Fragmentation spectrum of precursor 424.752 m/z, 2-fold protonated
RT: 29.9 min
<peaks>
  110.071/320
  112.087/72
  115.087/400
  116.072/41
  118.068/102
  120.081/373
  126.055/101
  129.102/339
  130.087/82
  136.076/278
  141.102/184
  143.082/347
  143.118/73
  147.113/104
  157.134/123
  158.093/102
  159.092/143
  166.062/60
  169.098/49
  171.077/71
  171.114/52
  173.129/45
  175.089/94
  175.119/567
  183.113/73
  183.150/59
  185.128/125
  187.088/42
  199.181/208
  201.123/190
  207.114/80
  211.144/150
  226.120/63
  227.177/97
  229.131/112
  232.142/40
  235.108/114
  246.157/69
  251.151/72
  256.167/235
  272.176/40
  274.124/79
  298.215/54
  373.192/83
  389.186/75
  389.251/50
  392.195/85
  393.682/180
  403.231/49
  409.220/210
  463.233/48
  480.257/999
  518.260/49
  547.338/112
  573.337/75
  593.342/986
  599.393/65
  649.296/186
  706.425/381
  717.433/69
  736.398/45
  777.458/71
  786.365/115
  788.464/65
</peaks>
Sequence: AALLAYAR (prob. 0.99)
Calculated monoisotopic mass: 847.4916 Da
Share of listed intensity explained: 58%
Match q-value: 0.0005
Order not fixed by the main ion series: none
Peaks accounted for: 112.087 is imm R-NH3, 115.087 is a2, 136.076 is imm Y, 143.082 is b2, 157.134 is int AL-CO, 158.093 is y1-NH3, 175.119 is y1, 185.128 is int AL, 199.181 is int LL-CO, 207.114 is int AY-CO, 227.177 is int LL, 229.131 is y2-NH3, 235.108 is int AY, 246.157 is y2, 256.167 is b3, 298.215 is int ALL, 392.195 is y3-NH3, 409.220 is y3, 463.233 is y4-NH3, 480.257 is y4, 593.342 is y5, 706.425 is y6, 777.458 is y7

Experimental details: The sample under study is from Triticum aestivum. GFP-tagged wheat proteins TaRACK1B, TaSGT1 and TaHSP90 were transiently expressed in wheat protoplasts and immunoprecipitated to identify their co-purifying interacting proteins by LC-MS/MS. Each run holds the pull-down of one bait protein. The sample: material: protoplasts; genotype: transient expression of TaSGT1-GFP; treatment: bait TaSGT1-GFP; time: 16 h after transfection; extract: immunoprecipitation eluate. The peptides result from digestion with trypsin. Precursor fragmentation: HCD.